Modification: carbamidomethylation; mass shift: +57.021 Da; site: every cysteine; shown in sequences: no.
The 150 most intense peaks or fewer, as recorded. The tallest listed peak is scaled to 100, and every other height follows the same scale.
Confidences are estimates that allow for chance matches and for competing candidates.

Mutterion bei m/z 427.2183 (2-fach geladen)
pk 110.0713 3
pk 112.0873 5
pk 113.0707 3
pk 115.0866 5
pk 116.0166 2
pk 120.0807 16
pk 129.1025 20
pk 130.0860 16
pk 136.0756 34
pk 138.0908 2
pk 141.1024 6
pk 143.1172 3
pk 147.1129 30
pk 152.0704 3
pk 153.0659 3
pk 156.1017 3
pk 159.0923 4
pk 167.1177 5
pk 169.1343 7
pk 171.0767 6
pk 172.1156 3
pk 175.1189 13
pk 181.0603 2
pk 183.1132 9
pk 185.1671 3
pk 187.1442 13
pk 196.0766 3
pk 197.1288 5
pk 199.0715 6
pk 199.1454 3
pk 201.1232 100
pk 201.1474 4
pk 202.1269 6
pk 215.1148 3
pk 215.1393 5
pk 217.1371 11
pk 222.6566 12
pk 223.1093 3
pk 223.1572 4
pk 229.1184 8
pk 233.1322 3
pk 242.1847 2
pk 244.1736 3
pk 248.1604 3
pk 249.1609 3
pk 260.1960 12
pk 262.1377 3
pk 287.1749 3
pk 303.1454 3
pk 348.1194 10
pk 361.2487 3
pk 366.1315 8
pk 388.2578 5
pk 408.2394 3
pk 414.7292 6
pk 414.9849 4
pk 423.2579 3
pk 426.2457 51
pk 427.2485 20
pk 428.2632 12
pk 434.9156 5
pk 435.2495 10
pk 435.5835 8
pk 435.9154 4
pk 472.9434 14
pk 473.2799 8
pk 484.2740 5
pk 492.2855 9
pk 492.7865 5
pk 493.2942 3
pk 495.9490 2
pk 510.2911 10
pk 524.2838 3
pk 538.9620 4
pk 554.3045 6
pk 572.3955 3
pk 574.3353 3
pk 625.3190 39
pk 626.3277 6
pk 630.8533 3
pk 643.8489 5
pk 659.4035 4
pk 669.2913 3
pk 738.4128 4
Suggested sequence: DLDSYLK
P(correct): 99%
Alternative assignments: nothing close
PTMs: none | Error: -1.0 ppm | Bond coverage: 6 of 6 | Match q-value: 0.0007 | Observed mass: 852.422 Da
Ion assignments: 147.11 y1 +K; 260.20 y2 +L; 423.26 y3 +Y; 510.29 y4 +S; 625.32 y5 +D; 738.41 y6 +L; 229.12 b2 +DL; 129.10 y1-H2O; 130.09 y1-NH3; 242.18 y2-H2O; 492.29 y4-H2O; 201.12 a2; 348.12 int(DSY-H2O); 366.13 int(DSY); 136.08 imm Y; 202.13 a2+i; 626.33 y5+i

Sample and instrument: Species in the dataset: Homo sapiens and Mus musculus. Recorded for this sample: strain: C57BL/6; material: cerebellum; genotype: Sacs knockout; extract: whole tissue lysate (8 M urea); method: Orbitrap Exploris 480. Digestion was done with trypsin. Fragmented using HCD.